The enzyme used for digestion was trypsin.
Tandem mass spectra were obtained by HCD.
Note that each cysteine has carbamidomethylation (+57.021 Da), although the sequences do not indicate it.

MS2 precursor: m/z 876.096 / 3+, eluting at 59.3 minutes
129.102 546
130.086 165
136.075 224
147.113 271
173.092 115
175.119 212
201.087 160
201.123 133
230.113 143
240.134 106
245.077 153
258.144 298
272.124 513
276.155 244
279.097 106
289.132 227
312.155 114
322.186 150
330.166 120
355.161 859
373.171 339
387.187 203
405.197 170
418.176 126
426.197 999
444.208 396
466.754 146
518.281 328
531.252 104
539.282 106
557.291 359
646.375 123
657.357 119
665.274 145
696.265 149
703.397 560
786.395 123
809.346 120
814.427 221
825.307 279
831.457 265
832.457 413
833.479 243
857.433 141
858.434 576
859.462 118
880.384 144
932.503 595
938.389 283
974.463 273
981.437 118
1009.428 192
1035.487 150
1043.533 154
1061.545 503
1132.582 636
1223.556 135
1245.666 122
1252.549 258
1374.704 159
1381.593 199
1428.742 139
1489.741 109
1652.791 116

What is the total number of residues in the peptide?
Length: 22 residues.

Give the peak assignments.
b4-H2O 426.197 | b3-H2O 355.161 | y10 1132.582 | y8 932.503 | y6 703.397 | y1-H2O 129.102 | b2 272.124 | y9 1061.545 | b4 444.208 | b5 557.291 | b3 373.171 | y4 518.281 | y2-H2O 258.144 | b8 974.463 | y1 147.113 | y7 831.457 | b10 1252.549 | y2 276.155 | int(CK) 289.132 | Y immonium 136.075 | y7-NH3 814.427 | y3-H2O 387.187 | b11 1381.593 | y3 405.197 | y1-NH3 130.086 | int(AE) 201.087 | y12 1374.704 | y9-H2O 1043.533 | int(DE) 245.077 | y17^2+ 1035.487 | y8^2+ 466.754 | int(TQ) 230.113 | int(CKE) 418.176 | y5 646.375 | y11 1245.666 | y14 1652.791 | int(TA) 173.092 | y13 1489.741 | int(YD) 279.097 | b5-H2O 539.282

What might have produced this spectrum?
[Carbamyl]-DLTALCKEYDELAETQGKLEEK
Confidence in the match: 0.99

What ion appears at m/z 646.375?
mz=646.375; ion=y5; description=the last 5 residues (KLEEK), charge 1+

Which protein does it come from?
Lysine-specific histone demethylase 1A (KDM1A, O60341), residues 486 to 507.